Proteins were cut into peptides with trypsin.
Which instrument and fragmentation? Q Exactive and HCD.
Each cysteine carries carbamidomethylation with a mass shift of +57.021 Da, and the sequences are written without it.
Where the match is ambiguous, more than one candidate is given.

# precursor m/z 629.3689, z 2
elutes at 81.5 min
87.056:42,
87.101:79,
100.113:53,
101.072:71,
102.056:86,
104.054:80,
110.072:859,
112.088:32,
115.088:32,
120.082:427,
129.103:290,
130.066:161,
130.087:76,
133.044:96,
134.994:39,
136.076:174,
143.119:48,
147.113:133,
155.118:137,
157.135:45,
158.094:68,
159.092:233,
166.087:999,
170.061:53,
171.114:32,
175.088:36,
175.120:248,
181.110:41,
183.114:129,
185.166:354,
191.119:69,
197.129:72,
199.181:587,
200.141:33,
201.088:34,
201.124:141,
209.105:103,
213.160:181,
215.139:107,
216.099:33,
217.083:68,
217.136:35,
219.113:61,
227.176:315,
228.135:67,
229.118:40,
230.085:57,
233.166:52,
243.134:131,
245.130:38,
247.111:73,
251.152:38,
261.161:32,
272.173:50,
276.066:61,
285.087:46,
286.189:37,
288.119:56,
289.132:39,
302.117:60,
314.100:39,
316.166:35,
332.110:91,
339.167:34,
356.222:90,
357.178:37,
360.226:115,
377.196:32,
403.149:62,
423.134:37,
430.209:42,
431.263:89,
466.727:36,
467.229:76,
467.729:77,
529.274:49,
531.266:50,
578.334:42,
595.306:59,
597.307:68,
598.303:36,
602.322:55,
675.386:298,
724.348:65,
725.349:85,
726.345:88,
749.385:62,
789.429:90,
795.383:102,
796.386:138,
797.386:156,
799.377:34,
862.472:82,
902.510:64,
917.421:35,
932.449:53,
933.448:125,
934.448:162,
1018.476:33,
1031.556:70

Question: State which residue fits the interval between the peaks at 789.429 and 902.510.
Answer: The distance between the peaks is 113.081, which fits the residue mass of leucine or isoleucine (L/I), 113.084.

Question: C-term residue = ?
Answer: Lysine (K)

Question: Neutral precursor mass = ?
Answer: It comes to 1256.723 Da, via (m/z − 1.00728) × 2.

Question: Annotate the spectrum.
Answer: 147.113 y1, 360.226 y4, 431.263 y5, 578.334 y6, 675.386 y7, 789.429 y8, 902.510 y9, 1031.556 y10, 227.176 b2, 356.222 b3, 129.103 y1-H2O, 130.087 y1-NH3, 199.181 a2, 316.166 int PFA, 339.167 int ELN-H2O, 357.178 int ELN, 430.209 int NPFA, 87.056 immonium N, 102.056 immonium E, 120.082 immonium F

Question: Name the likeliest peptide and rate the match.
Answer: LLELNPFAGGVK, confident, 99%